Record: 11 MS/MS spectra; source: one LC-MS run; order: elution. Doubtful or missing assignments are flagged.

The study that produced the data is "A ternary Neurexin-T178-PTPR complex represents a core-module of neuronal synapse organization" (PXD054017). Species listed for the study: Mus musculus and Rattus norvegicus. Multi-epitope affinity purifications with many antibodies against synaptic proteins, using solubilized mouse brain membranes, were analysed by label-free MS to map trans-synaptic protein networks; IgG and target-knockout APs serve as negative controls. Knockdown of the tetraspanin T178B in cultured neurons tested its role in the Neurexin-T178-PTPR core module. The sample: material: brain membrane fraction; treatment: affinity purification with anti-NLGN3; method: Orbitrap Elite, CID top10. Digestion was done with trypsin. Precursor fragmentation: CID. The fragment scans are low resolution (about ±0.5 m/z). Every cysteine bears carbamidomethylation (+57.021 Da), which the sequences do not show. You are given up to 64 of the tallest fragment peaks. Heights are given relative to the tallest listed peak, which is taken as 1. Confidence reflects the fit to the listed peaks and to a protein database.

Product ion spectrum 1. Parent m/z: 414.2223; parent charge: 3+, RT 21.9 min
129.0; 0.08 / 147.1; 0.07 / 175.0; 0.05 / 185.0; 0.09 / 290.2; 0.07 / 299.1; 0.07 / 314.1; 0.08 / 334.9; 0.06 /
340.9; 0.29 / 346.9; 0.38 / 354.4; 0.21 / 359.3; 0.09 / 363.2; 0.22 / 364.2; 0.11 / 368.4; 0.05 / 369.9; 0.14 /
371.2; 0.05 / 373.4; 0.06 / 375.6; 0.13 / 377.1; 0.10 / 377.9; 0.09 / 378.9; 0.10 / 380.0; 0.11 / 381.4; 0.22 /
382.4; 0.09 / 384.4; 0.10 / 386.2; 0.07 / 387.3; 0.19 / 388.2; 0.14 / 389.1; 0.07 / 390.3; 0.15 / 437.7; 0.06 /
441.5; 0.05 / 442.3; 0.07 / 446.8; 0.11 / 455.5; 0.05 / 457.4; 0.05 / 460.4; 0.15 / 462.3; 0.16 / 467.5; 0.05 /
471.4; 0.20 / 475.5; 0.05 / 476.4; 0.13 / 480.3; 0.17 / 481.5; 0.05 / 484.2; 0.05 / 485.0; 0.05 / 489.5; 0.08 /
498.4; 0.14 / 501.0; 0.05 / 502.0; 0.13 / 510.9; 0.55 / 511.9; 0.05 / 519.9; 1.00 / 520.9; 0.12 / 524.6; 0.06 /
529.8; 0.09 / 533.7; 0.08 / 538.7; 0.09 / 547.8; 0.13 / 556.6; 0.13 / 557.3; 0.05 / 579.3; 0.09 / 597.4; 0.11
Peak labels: 147.1 y1 +K; 359.3 y3 +LV; 460.4 y4 +T; 597.4 y5 +H; 363.2 y6^2 +K; 471.4 y8^2 +TD; 519.9 y9^2 +P; 346.9 y9^3; 498.4 b9^2; 547.8 b10^2 +V; 510.9 y9-H2O^2; 185.0 b2-H2O
Top hit: (+27.99)-SSPTDKHTLVK (toss-up, 45%); else S(+27.99)SPTDKHTLVK (long shot, 20%); else SS(+27.99)PTDKHTLVK (long shot, 20%)

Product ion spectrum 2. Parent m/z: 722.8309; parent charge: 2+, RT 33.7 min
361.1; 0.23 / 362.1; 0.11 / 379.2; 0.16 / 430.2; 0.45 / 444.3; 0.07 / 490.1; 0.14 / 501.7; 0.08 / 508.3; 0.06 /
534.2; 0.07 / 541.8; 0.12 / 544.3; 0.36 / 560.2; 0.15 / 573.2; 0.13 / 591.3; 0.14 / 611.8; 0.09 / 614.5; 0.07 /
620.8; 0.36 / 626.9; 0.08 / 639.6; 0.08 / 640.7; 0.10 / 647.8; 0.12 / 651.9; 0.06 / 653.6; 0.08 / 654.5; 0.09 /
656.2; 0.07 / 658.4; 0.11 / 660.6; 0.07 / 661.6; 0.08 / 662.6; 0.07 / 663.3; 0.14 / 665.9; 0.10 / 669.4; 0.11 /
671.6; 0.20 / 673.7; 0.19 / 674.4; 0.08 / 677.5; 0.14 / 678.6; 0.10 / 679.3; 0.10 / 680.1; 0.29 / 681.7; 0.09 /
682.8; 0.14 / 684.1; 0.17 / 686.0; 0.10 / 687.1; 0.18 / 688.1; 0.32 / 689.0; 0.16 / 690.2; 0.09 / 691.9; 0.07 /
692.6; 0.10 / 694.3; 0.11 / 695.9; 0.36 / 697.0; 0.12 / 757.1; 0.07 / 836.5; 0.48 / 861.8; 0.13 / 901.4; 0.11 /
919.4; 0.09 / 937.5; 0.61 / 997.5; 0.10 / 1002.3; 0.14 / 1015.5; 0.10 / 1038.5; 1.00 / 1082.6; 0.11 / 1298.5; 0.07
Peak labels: 430.2 y4; 544.3 y5 +N; 836.5 y7 +EY; 937.5 y8 +T; 1038.5 y9 +T; 508.3 b5; 901.4 b8 +TEY; 1015.5 b9 +N; 1298.5 b12 +PSV; 919.4 y8-H2O; 620.8 y11-H2O^2; 490.1 b5-H2O; 997.5 b9-H2O; 379.2 a4
Top hit: AN(+0.98)GYTTEYNPSVK (very likely, 95%)
Molecular formula: C63H93N15O24 | Precursor error: -3.1 ppm | Cleavages seen: 6 of 12

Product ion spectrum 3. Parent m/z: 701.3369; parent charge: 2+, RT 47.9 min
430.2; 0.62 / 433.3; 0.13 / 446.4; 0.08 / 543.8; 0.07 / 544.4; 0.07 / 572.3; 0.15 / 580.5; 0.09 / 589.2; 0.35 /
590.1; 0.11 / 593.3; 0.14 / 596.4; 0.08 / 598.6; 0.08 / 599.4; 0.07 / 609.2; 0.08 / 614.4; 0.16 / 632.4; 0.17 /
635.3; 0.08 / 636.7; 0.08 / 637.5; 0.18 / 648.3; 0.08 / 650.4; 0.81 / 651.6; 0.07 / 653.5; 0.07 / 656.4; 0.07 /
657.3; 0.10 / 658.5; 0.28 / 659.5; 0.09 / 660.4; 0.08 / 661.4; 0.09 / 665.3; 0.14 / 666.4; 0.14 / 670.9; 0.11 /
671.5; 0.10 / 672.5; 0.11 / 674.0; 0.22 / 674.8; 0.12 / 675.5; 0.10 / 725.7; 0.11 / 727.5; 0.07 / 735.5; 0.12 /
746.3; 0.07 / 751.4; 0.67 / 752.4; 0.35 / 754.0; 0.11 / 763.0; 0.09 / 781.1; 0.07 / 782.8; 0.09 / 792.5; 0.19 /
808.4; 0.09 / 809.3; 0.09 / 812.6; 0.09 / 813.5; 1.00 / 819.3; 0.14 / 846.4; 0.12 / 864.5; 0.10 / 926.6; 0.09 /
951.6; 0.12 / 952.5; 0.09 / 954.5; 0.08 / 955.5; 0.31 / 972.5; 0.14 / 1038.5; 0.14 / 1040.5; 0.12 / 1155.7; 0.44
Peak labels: 430.2 y4; 593.3 y5 +Y; 650.4 y6 +G; 813.5 y7 +Y; 926.6 y8 +L; 1040.5 y9 +N; 1155.7 y10 +D; 589.2 b5; 972.5 b8 +YGY; 572.3 b5-NH3; 735.5 b6-NH3; 954.5 b8-H2O; 955.5 b8-NH3; 590.1 b5 13C
Top hit: FVDNLYGYPEGK (near certain, 99%)
Molecular formula: C66H92N14O20 | Precursor error: -1.4 ppm | Cleavages seen: 7 of 11 | Termini: one end was not made by the enzyme

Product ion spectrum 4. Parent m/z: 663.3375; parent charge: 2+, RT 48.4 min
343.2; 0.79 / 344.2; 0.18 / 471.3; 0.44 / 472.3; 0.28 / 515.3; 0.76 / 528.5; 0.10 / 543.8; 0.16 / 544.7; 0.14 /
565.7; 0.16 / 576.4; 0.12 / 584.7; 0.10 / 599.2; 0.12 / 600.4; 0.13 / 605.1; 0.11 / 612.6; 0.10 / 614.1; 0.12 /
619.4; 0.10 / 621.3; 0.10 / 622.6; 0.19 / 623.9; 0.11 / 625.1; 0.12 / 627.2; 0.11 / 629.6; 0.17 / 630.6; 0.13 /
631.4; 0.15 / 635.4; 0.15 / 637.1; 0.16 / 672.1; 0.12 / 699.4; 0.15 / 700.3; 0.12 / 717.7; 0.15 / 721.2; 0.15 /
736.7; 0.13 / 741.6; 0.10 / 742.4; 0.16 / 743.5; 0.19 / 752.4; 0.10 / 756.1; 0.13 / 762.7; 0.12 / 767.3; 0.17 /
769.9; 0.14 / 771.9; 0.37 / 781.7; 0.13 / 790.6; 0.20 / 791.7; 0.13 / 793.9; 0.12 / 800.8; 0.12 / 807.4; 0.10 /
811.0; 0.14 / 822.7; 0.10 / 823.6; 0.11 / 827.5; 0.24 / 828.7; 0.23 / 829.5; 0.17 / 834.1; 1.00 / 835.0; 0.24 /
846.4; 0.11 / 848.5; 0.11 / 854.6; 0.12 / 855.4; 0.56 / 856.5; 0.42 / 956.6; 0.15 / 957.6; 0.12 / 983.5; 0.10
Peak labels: 343.2 y3 +PAR; 471.3 y4 +Q; 699.4 y6 +DI; 827.5 y7 +Q; 956.6 y8 +E; 627.2 b5; 742.4 b6 +D; 855.4 b7 +I; 983.5 b8 +Q
Top hit: (+27.99)-ELVEQDIQPAR (likely, 75%); else none of these (long shot, 25%)

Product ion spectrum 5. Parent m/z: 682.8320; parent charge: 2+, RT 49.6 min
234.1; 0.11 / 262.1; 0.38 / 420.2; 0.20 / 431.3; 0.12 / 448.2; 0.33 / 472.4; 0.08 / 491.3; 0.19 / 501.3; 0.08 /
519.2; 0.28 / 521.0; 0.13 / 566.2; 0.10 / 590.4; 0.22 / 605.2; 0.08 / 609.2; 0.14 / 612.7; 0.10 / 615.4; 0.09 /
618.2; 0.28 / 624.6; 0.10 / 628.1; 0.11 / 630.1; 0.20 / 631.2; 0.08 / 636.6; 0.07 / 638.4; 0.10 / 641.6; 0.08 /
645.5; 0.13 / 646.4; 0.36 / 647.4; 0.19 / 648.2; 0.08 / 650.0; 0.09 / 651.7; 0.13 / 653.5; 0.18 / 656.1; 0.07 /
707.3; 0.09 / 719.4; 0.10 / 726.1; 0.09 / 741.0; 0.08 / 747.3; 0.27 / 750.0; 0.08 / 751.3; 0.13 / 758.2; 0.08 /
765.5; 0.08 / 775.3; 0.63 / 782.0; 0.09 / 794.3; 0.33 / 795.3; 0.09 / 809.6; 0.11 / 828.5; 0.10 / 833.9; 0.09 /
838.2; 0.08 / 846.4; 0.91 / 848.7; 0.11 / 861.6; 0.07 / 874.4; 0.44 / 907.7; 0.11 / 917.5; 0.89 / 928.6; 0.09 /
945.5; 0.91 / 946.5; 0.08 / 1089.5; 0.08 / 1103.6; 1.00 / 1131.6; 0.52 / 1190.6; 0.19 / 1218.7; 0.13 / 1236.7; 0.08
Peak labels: nothing assigned
Top hit: not identified

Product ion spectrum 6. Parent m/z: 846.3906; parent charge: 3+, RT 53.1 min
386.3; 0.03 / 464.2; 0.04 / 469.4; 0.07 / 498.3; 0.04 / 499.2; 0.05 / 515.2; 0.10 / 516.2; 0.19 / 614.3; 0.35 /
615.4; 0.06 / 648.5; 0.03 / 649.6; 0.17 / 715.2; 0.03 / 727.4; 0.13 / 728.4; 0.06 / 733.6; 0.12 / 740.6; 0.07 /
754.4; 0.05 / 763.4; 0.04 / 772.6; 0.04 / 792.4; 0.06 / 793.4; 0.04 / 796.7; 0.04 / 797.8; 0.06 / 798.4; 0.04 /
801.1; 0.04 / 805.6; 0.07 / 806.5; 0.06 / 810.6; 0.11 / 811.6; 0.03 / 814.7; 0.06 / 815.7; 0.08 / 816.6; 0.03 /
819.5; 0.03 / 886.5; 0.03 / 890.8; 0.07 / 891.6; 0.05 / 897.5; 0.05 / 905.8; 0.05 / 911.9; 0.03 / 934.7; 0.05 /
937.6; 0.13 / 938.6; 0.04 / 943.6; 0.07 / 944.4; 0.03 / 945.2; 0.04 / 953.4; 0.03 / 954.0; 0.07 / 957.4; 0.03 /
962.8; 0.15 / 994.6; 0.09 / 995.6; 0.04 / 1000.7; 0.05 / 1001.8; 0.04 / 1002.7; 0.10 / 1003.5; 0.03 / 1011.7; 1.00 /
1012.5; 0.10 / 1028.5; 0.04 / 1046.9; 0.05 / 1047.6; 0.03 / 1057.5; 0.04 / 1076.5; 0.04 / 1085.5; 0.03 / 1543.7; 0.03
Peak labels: 386.3 y3 +NPR; 515.2 y4 +E; 614.3 y5 +V; 727.4 y6 +L; 937.6 y8 +PL; 469.4 y8^2; 994.6 y9 +G; 1011.7 y19^2; 1046.9 y20^2 +A; 516.2 b5; 1057.5 b10; 1543.7 b15; 1076.5 b21^2; 1047.6 y10-H2O; 499.2 b5-NH3; 962.8 b19^2 or y18^2; 728.4 y6 13C; 938.6 y8 13C; 995.6 y9 13C
Top hit: SNENAPGSWNGDQDAGPLLVENPR (near certain, 99%)
Molecular formula: C106H161N33O40 | Precursor error: -3.1 ppm | Cleavages seen: 9 of 23 | Termini: one end was not made by the enzyme

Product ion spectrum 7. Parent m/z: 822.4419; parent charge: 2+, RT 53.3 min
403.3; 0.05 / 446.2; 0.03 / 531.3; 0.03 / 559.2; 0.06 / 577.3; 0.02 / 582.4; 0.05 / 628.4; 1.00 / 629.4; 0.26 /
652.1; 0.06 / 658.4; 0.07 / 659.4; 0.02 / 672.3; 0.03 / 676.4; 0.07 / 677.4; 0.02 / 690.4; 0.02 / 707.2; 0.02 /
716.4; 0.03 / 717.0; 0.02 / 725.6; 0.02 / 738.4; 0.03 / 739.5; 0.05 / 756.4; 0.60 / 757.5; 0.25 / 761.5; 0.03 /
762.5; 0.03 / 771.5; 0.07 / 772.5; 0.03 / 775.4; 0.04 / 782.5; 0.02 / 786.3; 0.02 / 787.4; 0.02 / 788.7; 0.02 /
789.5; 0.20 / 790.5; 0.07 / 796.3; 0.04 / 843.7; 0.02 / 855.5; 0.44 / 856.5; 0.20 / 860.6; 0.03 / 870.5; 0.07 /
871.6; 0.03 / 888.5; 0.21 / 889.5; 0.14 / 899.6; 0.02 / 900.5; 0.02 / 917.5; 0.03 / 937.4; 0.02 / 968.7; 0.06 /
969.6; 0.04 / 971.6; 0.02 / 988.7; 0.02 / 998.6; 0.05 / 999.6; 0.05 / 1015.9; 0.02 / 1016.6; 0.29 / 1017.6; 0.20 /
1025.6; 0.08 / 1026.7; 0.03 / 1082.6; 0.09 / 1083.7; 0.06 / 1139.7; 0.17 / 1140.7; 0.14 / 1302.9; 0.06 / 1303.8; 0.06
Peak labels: 403.3 y3 +S(+27.99)LR; 531.3 y5 +GA; 628.4 y6 +P; 756.4 y7 +Q; 855.5 y8 +V; 968.7 y9 +L; 1025.6 y10 +G; 1082.6 y11 +G; 1139.7 y12 +G; 716.4 y14^2 +EY; 676.4 b7; 789.5 b8 +L; 888.5 b9 +V; 1016.6 b10 +Q; 738.4 y7-H2O; 739.5 y7-NH3; 658.4 b7-H2O; 771.5 b8-H2O; 870.5 b9-H2O; 998.6 b10-H2O; 629.4 y6 13C; 677.4 b7 13C; 757.5 y7 13C; 772.5 b8-H2O 13C; 790.5 b8 13C; 856.5 y8 13C; 871.6 b9-H2O 13C; 889.5 b9 13C; 969.6 y9 13C; 1017.6 b10 13C; 1026.7 y10 13C; 1083.7 y11 13C; 1140.7 y12 13C
Top hit: LVEYGGGLVQPGAS(+27.99)LR (very likely, 85%); else none of these (long shot, 15%)
Molecular formula: C73H118N20O23 | Precursor error: +0.8 ppm | Cleavages seen: 10 of 15

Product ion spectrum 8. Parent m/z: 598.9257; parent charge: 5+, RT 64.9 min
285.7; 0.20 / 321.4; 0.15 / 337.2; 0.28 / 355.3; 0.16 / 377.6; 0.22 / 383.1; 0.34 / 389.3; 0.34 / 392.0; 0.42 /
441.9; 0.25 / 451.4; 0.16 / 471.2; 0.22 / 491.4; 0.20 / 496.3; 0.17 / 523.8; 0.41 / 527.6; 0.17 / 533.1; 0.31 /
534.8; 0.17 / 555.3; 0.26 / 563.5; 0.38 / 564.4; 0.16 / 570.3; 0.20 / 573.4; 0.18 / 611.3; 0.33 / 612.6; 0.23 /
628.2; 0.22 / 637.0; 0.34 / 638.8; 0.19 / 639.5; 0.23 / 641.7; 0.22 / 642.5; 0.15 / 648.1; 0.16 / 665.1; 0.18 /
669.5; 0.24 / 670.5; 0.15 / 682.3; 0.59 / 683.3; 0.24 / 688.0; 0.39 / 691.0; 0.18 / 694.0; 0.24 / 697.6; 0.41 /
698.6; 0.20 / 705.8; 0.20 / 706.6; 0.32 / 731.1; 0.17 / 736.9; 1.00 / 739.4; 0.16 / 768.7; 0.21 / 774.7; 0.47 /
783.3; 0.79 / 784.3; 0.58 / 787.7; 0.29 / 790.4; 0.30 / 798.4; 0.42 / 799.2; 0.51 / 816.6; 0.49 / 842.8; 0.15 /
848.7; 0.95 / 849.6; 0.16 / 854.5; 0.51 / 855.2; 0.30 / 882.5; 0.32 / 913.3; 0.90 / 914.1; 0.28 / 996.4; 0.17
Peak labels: 383.1 y3 +HAR; 496.3 y4 +L; 611.3 y5 +D; 682.3 y6 +A; 783.3 y7 +T; 882.5 y8 +V; 441.9 y8^2; 491.4 y9^2 +V; 534.8 y10^2 +S; 697.6 y13^2 +VEP; 854.5 y15^2 +QW; 688.0 y18^3 +TDH; 736.9 y19^3 +F; 774.7 y20^3 +L; 573.4 b10^2; 705.8 b12^2 +HQ; 799.2 b13^2 +W; 533.1 b13^3; 848.7 b14^2 +V; 913.3 b15^2 +E; 471.2 a4; 683.3 y6 13C
Top hit: RKTLVALFTDHQWVEPSVVTADLHAR as its M+1 isotope (near certain, 99%)
Molecular formula: C135H213N39O38 | Cleavages seen: 17 of 25

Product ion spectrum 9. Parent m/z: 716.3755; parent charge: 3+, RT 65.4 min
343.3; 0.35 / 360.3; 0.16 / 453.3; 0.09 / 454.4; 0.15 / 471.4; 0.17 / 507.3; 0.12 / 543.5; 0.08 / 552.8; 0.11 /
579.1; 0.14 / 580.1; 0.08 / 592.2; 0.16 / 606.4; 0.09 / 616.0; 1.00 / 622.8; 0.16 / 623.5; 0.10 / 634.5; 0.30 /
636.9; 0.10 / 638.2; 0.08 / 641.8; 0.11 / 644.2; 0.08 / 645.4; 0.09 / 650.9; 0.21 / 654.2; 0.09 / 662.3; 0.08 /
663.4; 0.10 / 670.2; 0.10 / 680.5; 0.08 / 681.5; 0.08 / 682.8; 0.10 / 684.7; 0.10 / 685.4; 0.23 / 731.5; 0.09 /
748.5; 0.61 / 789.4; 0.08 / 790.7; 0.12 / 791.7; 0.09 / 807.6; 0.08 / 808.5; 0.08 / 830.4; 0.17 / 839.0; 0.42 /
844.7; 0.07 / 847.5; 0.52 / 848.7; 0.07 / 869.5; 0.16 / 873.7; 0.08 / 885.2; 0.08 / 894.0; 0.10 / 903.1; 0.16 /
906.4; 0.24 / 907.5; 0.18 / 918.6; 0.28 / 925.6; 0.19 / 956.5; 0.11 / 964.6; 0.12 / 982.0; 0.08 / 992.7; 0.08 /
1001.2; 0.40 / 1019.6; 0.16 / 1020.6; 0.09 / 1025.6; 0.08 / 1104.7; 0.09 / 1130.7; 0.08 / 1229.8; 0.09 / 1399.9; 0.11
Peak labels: 343.3 y3 +PVK; 471.4 y4 +Q; 634.5 y5 +Y; 748.5 y6 +N; 847.5 y7 +V; 918.6 y8 +A; 1104.7 y9 +W; 789.4 y14^2; 925.6 y17^2 +QSG; 982.0 y18^2 +I; 685.4 b7; 869.5 b9 +AL; 956.5 b10 +S; 1229.8 b12 +SW; 650.9 b13^2 +A; 839.0 b16^2 +VNY; 903.1 b17^2 +Q; 1001.2 b19^2 +PV; 453.3 y4-H2O; 454.4 y4-NH3; 1025.6 b11-H2O; 606.4 b12-H2O^2; 894.0 b17-H2O^2; 848.7 y7 13C
Top hit: AIIQSGS(+27.99)ALSSWAVNYQPVK (toss-up, 50%); else AIIQS(+27.99)GSALSSWAVNYQPVK (long shot, 20%); else (+27.99)-AIIQSGSALSSWAVNYQPVK (long shot, 15%); else none of these (long shot, 15%)

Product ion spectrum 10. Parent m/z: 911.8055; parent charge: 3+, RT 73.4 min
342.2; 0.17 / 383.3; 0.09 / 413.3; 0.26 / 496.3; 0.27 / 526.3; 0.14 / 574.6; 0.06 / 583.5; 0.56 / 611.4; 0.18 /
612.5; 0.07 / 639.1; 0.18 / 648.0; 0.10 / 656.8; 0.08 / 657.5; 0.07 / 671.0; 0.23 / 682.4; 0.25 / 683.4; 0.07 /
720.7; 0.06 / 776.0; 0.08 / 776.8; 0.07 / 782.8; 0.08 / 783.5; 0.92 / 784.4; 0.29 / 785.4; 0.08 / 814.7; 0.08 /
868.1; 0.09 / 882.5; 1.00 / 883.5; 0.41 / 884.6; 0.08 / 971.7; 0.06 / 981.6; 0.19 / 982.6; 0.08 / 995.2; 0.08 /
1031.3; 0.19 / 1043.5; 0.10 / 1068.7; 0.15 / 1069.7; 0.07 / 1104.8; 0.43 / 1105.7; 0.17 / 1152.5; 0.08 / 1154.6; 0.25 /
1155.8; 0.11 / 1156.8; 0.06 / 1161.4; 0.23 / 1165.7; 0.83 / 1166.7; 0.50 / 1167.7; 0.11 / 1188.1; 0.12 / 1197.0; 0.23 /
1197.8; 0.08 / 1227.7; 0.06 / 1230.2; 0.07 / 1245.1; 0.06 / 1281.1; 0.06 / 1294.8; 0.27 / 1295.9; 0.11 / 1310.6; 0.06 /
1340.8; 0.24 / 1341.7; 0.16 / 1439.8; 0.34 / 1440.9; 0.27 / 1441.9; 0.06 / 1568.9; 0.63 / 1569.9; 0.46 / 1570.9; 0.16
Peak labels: 383.3 y3 +HAR; 496.3 y4 +L; 611.4 y5 +D; 682.4 y6 +A; 783.5 y7 +T; 882.5 y8 +V; 981.6 y9 +V; 1068.7 y10 +S; 1165.7 y11 +P; 583.5 y11^2; 1294.8 y12 +E; 648.0 y12^2; 1031.3 y18^2; 1104.8 y19^2 +F; 1161.4 y20^2 +L; 1197.0 y21^2 +A; 342.2 b3 +(+27.99)-TLV; 413.3 b4 +A; 526.3 b5 +L; 1154.6 b10; 1340.8 b11 +W; 671.0 b11^2; 1439.8 b12 +V; 720.7 b12^2; 1568.9 b13 +E; 1245.1 b22^2; 639.1 y12-H2O^2; 971.7 y17-H2O^2; 776.0 b13-H2O^2; 868.1 b15-H2O^2; 612.5 y5 13C; 683.4 y6 13C; 784.4 y7 13C; 883.5 y8 13C; 982.6 y9 13C; 1069.7 y10 13C; 1155.8 b10 13C; 1166.7 y11 13C; 1295.9 y12 13C; 1341.7 b11 13C; 1440.9 b12 13C; 1569.9 b13 13C
Top hit: (+27.99)-TLVALFTDHQWVEPSVVTADLHAR (likely, 80%); else T(+27.99)LVALFTDHQWVEPSVVTADLHAR (long shot, 5%)

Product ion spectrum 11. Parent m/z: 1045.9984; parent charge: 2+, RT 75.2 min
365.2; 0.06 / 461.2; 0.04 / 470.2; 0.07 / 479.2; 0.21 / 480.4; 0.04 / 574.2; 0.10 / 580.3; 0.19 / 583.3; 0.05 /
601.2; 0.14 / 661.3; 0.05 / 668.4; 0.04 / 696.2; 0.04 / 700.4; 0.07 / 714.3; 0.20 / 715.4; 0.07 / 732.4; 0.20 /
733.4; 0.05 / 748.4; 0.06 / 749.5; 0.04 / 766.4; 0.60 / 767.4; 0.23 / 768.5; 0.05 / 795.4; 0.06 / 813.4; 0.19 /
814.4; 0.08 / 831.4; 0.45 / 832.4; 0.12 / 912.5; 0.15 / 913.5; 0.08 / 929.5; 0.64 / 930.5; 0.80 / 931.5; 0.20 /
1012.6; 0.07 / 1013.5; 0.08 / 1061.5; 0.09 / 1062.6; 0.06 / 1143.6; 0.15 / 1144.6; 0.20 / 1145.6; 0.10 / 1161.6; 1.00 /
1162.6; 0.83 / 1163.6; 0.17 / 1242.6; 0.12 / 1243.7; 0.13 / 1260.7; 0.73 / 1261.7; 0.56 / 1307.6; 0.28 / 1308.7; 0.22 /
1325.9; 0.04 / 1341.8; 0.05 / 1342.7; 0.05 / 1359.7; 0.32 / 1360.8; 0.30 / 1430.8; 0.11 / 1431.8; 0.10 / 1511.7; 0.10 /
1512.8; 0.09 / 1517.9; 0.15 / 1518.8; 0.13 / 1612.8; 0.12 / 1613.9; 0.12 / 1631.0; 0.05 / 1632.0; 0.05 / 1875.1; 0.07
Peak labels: 365.2 y3 +FAK; 479.2 y4 +N; 580.3 y5 +T; 766.4 y6 +W; 929.5 y7 +Y; 1161.6 y9 +MT; 1260.7 y10 +V; 1359.7 y11 +V; 1430.8 y12 +A; 1517.9 y13 +S; 1631.0 y14 +L; 574.2 b5; 661.3 b6 +S; 732.4 b7 +A; 831.4 b8 +V; 930.5 b9 +V; 1061.5 b10 +M; 1511.7 b13 +TYW; 748.4 y6-H2O; 1012.6 y8-H2O; 1013.5 y8-NH3; 1143.6 y9-H2O; 1242.6 y10-H2O; 1243.7 y10-NH3; 1341.8 y11-H2O; 1342.7 y11-NH3; 714.3 b7-H2O; 813.4 b8-H2O; 1307.6 b12-H2O; 912.5 b9-H2O or y7-NH3; 1144.6 b11-H2O or y9-NH3; 1612.8 b14 or y14-H2O; 480.4 y4 13C; 733.4 b7 13C; 767.4 y6 13C; 832.4 b8 13C; 931.5 b9 13C; 1062.6 b10 13C; 1261.7 y10 13C; 1308.7 b12-H2O 13C; 1360.8 y11 13C; 1431.8 y12 13C; 1512.8 b13 13C; 1518.8 y13 13C; 1632.0 y14 13C
Top hit: N(+0.98)DVMLSAVVMTYWTNFAK (very likely, 90%)
Molecular formula: C95H143N21O28S2 | Precursor error: -1.5 ppm | Cleavages seen: 12 of 17